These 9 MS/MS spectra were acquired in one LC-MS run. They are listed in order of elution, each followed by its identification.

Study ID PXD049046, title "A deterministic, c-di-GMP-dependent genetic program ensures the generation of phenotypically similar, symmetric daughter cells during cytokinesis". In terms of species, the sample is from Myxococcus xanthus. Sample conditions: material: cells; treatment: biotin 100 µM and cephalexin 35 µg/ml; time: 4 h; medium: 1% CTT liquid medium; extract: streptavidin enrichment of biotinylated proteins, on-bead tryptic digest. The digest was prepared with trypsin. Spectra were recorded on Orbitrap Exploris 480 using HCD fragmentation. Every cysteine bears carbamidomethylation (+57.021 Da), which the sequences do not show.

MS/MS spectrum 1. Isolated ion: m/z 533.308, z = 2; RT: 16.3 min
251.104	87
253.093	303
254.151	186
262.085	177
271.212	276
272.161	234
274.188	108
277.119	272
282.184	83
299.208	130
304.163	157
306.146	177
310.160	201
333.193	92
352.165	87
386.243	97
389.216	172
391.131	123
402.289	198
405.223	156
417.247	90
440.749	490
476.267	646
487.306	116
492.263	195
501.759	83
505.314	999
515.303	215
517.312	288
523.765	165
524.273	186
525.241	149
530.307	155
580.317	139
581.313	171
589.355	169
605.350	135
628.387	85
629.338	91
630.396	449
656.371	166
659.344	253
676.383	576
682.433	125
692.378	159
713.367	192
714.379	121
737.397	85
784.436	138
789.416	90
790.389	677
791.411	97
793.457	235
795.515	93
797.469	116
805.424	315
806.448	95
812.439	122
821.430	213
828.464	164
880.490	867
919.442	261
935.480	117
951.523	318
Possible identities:
1) LASYLDKVR picked at isotope +1, probable, 90%
Modified residues: none
Calculated monoisotopic mass: 1063.6026 Da
Order not shown by the fragments: D6-K7, V8-R9
Ions assigned: y2 = 274.188, y4 = 517.312, y5 = 630.396, y6 = 793.457, y7 = 880.490, y7 2+ = 440.749, y8 = 951.523, y8 2+ = 476.267, b3 = 272.161, b3-H2O = 254.151
Probable second peptide in the scan: M[Oxidation]NESIAMVR/2 at m/z 533.75, with b2 = 262.085, b3 = 391.131, y5 = 589.355, y6 = 676.383, y7 = 805.424

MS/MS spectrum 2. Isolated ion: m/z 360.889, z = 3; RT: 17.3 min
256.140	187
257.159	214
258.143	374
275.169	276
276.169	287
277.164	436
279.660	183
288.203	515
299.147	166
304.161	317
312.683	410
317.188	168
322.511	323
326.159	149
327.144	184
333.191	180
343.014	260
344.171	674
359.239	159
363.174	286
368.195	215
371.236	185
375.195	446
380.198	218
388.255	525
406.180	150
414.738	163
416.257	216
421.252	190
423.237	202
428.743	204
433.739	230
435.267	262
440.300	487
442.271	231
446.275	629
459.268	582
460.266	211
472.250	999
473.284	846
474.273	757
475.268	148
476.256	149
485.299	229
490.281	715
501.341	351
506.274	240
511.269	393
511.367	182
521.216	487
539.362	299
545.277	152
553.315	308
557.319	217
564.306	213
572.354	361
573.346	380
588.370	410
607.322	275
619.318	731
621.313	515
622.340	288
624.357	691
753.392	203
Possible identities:
1) KHNLSLLQK, probable, 90%
Modified residues: none
Calculated monoisotopic mass: 1079.6451 Da
Order not shown by the fragments: K1-N3, Q8-K9
Ions assigned: y2 = 275.169, y3 = 388.255, y4 = 501.341, y5 = 588.370, b3 = 380.198, y2-H2O = 257.159, y2-NH3 = 258.143, b3-NH3 = 363.174, b4-NH3 = 476.256, b8-NH3 2+ = 459.268

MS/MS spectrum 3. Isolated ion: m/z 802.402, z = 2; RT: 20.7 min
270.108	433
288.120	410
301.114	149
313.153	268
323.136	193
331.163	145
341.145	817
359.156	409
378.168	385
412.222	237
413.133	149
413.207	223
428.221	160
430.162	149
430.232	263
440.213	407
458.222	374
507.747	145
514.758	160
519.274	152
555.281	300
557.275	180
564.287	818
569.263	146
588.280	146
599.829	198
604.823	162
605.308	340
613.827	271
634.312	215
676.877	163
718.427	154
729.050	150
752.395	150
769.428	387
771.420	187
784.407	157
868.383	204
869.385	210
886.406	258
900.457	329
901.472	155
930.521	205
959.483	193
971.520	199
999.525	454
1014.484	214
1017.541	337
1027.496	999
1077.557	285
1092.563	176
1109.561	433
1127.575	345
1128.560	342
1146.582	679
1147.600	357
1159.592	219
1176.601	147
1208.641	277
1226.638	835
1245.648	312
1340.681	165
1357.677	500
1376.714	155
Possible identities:
1) EGTAVENNAKLVMVE, secure, 99%
Modified residues: none
Calculated monoisotopic mass: 1602.7923 Da
From protein: Biotin/lipoic acid binding domain protein (MXAN_1110, Q1DDA3)
Position in protein: 155-169
Order not shown by the fragments: E1-T3, N7-A9, V14-E15
Ions assigned: y3 = 378.168, y6 = 718.427, y9 = 1017.541, y10 = 1146.582, y11 = 1245.648, b3 = 288.120, b4 = 359.156, b5 = 458.222, b10 = 1014.484, b10 2+ = 507.747, b11 = 1127.575, b11 2+ = 564.287, b12 = 1226.638, b12 2+ = 613.827, b13 = 1357.677, y9-H2O = 999.525, y10-H2O = 1128.560, b3-H2O = 270.108, b4-H2O = 341.145, b5-H2O = 440.213, b6-H2O = 569.263, b9-H2O = 868.383, b11-H2O = 1109.561, b11-H2O 2+ = 555.281, b12-H2O = 1208.641, b12-H2O 2+ = 604.823, b12-NH3 2+ = 605.308, a4 = 331.163, a5 = 430.232, b9-H2O isotope = 869.385

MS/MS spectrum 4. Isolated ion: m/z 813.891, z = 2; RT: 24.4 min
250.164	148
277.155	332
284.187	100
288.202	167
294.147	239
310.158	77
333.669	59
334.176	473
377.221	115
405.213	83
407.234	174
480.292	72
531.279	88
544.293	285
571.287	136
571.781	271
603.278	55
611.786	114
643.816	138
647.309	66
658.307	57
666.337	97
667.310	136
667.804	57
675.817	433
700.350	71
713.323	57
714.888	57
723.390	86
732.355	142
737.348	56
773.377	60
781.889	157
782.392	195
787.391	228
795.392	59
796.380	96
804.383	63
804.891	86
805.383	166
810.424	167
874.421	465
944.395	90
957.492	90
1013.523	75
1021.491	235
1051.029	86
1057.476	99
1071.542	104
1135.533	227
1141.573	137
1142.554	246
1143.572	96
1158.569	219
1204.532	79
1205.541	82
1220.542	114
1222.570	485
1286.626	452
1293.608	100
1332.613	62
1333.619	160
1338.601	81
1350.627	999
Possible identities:
1) YIGASNFSGWHLM[Oxidation]K, secure, 99%
Modified residues: oxidation on M13
Calculated monoisotopic mass: 1625.7660 Da
Order not shown by the fragments: G9-W10, M13-K14
Ions assigned: y2 = 294.147, y3 = 407.234, y4 = 544.293, y6 = 787.391, y7 = 874.421, y8 = 1021.491, y9 = 1135.533, y10 = 1222.570, y10 2+ = 611.786, y11 = 1293.608, y11 2+ = 647.309, y12 = 1350.627, y12 2+ = 675.817, y13 2+ = 732.355, b2 = 277.155, b3 = 334.176, b4 = 405.213, b11 = 1220.542, b12 = 1333.619, b12 2+ = 667.310, y4-CH4SO = 480.292, y6-CH4SO = 723.390, y7-CH4SO = 810.424, y8-CH4SO = 957.492, y9-CH4SO = 1071.542, y10-CH4SO = 1158.569, y10-NH3 = 1205.541, y10-NH3 2+ = 603.278, y12-CH4SO = 1286.626, y12-H2O = 1332.613, y12-CH4SO 2+ = 643.816, b12-H2O 2+ = 658.307, a4 = 377.221, prec-CH4SO 2+ = 781.889, prec-H2O 2+ = 804.891, prec-NH3 2+ = 805.383, prec-CH4SO 2+ isotope = 782.392

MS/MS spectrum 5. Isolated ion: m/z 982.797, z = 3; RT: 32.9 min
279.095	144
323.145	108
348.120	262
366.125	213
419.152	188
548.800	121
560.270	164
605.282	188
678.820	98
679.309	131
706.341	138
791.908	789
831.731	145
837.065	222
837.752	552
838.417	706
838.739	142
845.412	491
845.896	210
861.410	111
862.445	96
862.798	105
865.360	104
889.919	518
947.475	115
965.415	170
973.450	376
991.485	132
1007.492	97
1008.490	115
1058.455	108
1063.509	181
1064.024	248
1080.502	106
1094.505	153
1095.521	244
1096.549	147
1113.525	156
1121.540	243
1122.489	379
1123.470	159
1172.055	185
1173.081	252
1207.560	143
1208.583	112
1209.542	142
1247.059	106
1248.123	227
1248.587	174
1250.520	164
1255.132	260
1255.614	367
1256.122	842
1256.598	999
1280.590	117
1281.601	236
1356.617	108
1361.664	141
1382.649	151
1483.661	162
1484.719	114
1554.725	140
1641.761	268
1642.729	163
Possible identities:
1) NHQGAVVGPDYAFLNLQGAEDAIDM[Oxidation]ER, probable, 90%
Modified residues: oxidation on M25
Calculated monoisotopic mass: 2945.3614 Da
From protein: Immunity MXAN-0049 protein domain-containing protein (MXAN_0046, Q1DG94)
Position in protein: 113-139
Order not shown by the fragments: N1-G4, A5-A12, L14-L16, G18-E20, D21-A22, I23-D24, M25-R27
Ions assigned: y5 = 679.309, y7 = 865.360, y10 = 1122.489, y11 = 1250.520, y23 2+ = 1255.614, b12 = 1209.542, b12 2+ = 605.282, b13 = 1356.617, b13 2+ = 678.820, b24 2+ = 1248.587, y23-NH3 2+ = 1247.059, y23 2+ isotope = 1256.122

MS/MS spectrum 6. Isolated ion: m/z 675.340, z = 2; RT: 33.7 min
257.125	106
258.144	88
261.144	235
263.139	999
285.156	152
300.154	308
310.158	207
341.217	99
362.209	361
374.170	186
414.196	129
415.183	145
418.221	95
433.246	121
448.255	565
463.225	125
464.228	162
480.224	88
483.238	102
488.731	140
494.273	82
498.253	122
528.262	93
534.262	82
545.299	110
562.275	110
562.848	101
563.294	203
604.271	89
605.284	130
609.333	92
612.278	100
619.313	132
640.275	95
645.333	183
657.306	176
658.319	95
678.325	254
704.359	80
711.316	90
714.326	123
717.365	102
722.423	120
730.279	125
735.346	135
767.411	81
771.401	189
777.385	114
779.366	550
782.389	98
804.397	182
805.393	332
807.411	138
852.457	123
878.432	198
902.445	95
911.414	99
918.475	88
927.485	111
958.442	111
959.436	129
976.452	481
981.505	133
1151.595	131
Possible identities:
1) VYVAEGWNGLEL, secure, 99%
Modified residues: none
Calculated monoisotopic mass: 1348.6663 Da
From protein: Immunity MXAN-0049 protein domain-containing protein (MXAN_0046, Q1DG94)
Position in protein: 201-212
Order not shown by the fragments: V1-Y2, E5-G6, N8-G9, E11-L12
Ions assigned: y2 = 261.144, y5 = 545.299, b2 = 263.139, b3 = 362.209, b4 = 433.246, b6 = 619.313, b7 = 805.393, b9 = 976.452, y5-NH3 = 528.262, b9-H2O = 958.442, b9-NH3 = 959.436, int NGL = 285.156, int VAE = 300.154, int NGLE = 414.196
Probable second peptide in the scan: STVLHALACCMTDVTGMR/3 at m/z 674.98, with y4 = 464.228, b6 = 609.333, y6 = 678.325, b7 = 722.423

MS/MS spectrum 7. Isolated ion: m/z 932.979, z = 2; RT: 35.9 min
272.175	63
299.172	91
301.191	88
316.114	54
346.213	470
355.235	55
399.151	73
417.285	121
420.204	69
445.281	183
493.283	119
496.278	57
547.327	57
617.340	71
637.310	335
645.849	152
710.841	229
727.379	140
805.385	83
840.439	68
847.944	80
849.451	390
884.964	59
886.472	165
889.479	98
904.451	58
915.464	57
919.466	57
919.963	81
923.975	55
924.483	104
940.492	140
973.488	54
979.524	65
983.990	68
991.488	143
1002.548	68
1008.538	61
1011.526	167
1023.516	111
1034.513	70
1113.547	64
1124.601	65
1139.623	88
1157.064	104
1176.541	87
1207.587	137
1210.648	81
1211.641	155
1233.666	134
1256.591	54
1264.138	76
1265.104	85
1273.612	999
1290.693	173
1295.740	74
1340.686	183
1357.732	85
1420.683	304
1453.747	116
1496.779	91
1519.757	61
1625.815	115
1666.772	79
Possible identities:
1) VVFVFPGQGSQWLGMGR, probable, 90%
Modified residues: none
Calculated monoisotopic mass: 1863.9454 Da
Order not shown by the fragments: V1-F3, G7-Q8, G9-L13, G14-R17
Ions assigned: y4 = 420.204, y9 = 991.488, y11 = 1176.541, y12 = 1273.612, y12 2+ = 637.310, y13 = 1420.683, y13 2+ = 710.841, y14 = 1519.757, b3 = 346.213, b4 = 445.281, y12-NH3 = 1256.591, a4 = 417.285, prec-H2O 2+ = 923.975, int VFVF = 493.283, prec-H2O 2+ isotope = 924.483
Probable second peptide in the scan: IQEGVESLAGYADIFVR/2 at m/z 933.98, with y8 = 940.492, y9 = 1011.526, y11 = 1211.641, y12 = 1340.686, y14 = 1496.779, y15 = 1625.815

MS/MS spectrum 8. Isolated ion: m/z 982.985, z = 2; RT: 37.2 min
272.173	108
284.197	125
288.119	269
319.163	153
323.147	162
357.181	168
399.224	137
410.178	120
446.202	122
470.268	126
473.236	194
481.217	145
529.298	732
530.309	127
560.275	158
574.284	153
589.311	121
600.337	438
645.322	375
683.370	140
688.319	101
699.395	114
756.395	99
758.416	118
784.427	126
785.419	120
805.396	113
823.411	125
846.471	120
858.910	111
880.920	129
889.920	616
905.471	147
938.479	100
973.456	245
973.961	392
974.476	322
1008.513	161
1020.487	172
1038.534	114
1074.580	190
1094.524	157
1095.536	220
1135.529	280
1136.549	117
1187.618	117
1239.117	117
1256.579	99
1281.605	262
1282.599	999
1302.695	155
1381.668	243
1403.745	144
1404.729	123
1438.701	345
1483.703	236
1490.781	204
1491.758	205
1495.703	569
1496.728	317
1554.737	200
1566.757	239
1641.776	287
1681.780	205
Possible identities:
1) GLLDAGGVFDDFIATGGPDK, secure, 99%
Modified residues: none
Calculated monoisotopic mass: 1963.9527 Da
From protein: Lipoxygenase (HNV28_02405, A0A7Y4MP96)
Position in protein: 412-431
Order not shown by the fragments: G1-L3, G16-K20
Ions assigned: y5 = 473.236, y6 = 574.284, y7 = 645.322, y8 = 758.416, y9 = 905.471, y10 = 1020.487, y11 = 1135.529, y12 = 1282.599, y13 = 1381.668, y14 = 1438.701, y15 = 1495.703, y16 = 1566.757, y17 = 1681.780, b3 = 284.197, b4 = 399.224, b5 = 470.268, b8 = 683.370, prec-H2O 2+ = 973.961, prec-NH3 2+ = 974.476
Probable second peptide in the scan: NAHSATTWSGQYVGGAEAR/2 at m/z 981.96, with b3 = 323.147, b4 = 410.178, b5 = 481.217, y11 = 1094.524

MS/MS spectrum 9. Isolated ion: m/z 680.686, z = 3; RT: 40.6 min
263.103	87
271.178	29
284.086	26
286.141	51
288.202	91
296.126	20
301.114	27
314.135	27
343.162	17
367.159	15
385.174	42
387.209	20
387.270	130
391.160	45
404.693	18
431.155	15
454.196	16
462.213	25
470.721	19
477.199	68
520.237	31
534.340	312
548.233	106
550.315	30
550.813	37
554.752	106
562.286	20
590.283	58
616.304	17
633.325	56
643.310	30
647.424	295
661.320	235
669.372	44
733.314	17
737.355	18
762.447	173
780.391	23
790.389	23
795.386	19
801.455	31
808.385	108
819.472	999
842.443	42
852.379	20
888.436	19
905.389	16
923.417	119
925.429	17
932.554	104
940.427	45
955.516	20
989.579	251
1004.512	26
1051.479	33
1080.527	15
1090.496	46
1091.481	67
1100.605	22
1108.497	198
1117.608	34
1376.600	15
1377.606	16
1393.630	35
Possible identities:
1) APSEYIFDQGLGDLFVIR, secure, 99%
Modified residues: none
Calculated monoisotopic mass: 2039.0364 Da
Order not shown by the fragments: A1-E4, I17-R18
Ions assigned: y2 = 288.202, y3 = 387.270, y4 = 534.340, y5 = 647.424, y6 = 762.447, y7 = 819.472, y8 = 932.554, y9 = 989.579, b4 = 385.174, b5 = 548.233, b6 = 661.320, b7 = 808.385, b8 = 923.417, b9 = 1051.479, b10 = 1108.497, b13 = 1393.630, y2-NH3 = 271.178, y7-H2O = 801.455, y10-NH3 = 1100.605, y10-H2O 2+ = 550.315, y10-NH3 2+ = 550.813, b4-H2O = 367.159, b6-H2O = 643.310, b7-H2O = 790.389, b8-H2O = 905.389, b10-H2O = 1090.496, b10-NH3 = 1091.481, b13-NH3 = 1376.600, a5 = 520.237, a6 = 633.325, a7 = 780.391, int FD = 263.103, int LGD = 286.141, int PSE-H2O = 296.126, int DQG = 301.114, int PSE = 314.135, int GLGD = 343.162, int FDQ = 391.160, int PSEY = 477.199, int PSEYI = 590.283, int PSEYIF = 737.355, b13-NH3 isotope = 1377.606